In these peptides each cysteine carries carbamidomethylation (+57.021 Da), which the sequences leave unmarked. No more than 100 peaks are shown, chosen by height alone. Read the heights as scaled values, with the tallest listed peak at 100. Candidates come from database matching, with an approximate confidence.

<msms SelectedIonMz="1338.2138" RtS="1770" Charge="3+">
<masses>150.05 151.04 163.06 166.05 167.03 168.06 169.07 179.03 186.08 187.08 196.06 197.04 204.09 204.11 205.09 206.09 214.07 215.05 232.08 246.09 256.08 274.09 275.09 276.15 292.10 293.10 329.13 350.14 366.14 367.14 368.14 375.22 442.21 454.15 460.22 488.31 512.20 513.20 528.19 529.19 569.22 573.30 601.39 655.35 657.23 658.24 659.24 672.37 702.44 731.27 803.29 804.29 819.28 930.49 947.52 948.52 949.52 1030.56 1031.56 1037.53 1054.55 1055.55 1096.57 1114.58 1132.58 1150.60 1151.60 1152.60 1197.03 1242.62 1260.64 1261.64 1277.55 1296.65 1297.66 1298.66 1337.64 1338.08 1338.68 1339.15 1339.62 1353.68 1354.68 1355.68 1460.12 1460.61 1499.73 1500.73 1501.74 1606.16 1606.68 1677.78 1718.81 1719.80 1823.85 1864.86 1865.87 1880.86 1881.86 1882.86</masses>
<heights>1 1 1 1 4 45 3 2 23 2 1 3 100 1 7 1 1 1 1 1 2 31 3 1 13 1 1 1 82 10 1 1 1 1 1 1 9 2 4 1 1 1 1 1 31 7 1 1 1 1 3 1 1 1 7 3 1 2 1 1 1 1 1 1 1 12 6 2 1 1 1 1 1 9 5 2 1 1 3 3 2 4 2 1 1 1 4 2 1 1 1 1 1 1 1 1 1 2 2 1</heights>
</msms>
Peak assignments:
375.22,y3 +VEK
488.31,y4 +L
573.30,b5
672.37,b6 +V
329.13,b3-H2O
442.21,b4-H2O
168.06,oxonium HexNAc-2H2O
186.08,oxonium HexNAc-H2O
204.09,oxonium HexNAc
274.09,oxonium NeuAc-H2O
292.10,oxonium NeuAc
366.14,oxonium HexHexNAc
512.20,oxonium HexHexNAcFuc
528.19,oxonium Hex2HexNAc
657.23,oxonium HexHexNAcNeuAc
947.52,Y0
1150.60,Y1
1296.65,Y1+Fuc
1353.68,Y2
1499.73,Y2+Fuc
169.07,oxonium HexNAc-2H2O isotope
187.08,oxonium HexNAc-H2O isotope
205.09,oxonium HexNAc isotope
206.09,oxonium HexNAc 2nd isotope
275.09,oxonium NeuAc-H2O isotope
293.10,oxonium NeuAc isotope
367.14,oxonium HexHexNAc isotope
368.14,oxonium HexHexNAc 2nd isotope
513.20,oxonium HexHexNAcFuc isotope
529.19,oxonium Hex2HexNAc isotope
658.24,oxonium HexHexNAcNeuAc isotope
659.24,oxonium HexHexNAcNeuAc 2nd isotope
948.52,Y0 isotope
949.52,Y0 2nd isotope
1151.60,Y1 isotope
1152.60,Y1 2nd isotope
1297.66,Y1+Fuc isotope
1298.66,Y1+Fuc 2nd isotope
1354.68,Y2 isotope
1355.68,Y2 2nd isotope
1500.73,Y2+Fuc isotope
1501.74,Y2+Fuc 2nd isotope
Possible sequences:
  NMTLLVEK, glycosylated (about 3065 Da of glycan, composition uncertain), probable
Observed mass: 4011.620 Da

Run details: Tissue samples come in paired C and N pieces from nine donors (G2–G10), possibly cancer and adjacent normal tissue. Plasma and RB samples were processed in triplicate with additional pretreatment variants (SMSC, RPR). Digestion enzyme: trypsin. The fragments were produced by HCD.